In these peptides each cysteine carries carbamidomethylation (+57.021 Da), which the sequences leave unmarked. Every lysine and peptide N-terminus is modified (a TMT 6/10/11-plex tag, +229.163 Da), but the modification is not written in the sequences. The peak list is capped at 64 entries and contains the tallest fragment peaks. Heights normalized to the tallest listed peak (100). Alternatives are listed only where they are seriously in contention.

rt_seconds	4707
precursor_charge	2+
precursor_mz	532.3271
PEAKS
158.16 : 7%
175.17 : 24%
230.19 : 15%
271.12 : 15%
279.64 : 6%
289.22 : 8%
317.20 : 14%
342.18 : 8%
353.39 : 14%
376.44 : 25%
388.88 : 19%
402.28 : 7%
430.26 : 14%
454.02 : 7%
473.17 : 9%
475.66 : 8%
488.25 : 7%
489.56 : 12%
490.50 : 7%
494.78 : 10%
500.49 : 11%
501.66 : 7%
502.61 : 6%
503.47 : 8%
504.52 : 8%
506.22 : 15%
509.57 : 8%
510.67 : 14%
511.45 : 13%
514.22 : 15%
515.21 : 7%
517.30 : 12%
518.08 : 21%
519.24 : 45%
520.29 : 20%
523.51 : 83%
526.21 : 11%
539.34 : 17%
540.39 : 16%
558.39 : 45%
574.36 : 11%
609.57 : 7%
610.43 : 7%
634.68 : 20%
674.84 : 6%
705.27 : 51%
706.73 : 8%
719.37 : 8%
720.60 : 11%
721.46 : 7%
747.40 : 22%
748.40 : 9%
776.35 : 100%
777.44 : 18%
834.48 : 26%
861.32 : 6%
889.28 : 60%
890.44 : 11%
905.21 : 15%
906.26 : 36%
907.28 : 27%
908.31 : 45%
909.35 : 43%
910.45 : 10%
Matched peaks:
175.17,y1 +R
506.22,y4 +FAL
747.40,y6 +IQ
317.20,b1 +S
430.26,b2 +I
558.39,b3 +Q
705.27,b4 +F
776.35,b5 +A
889.28,b6 +L
158.16,y1-NH3
271.12,y2-NH3
342.18,y3-NH3
488.25,y4-H2O
289.22,a1
402.28,a2
523.51,precursor-H2O++
748.40,y6 M+1
777.44,b5 M+1
890.44,b6 M+1
Top candidate: SIQFALR (prob. 99%)
PTMs: only the fixed ones
Mass error: +0.7 ppm
Bond coverage: 6 of 6
Residues the ladder does not order: none

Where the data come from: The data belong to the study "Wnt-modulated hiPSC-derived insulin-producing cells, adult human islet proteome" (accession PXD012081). The sample is from Homo sapiens. Sample conditions: run type: fraction series; material: hiPSC-derived pancreatic endocrine cells and adult pancreatic islets (mixed in TMT pool); extract: basic pH reversed-phase peptide fraction. Protease: trypsin. MS instrument: Orbitrap Fusion | fragmentation: CID. Fragments were measured at unit resolution, so match them within 0.5 m/z.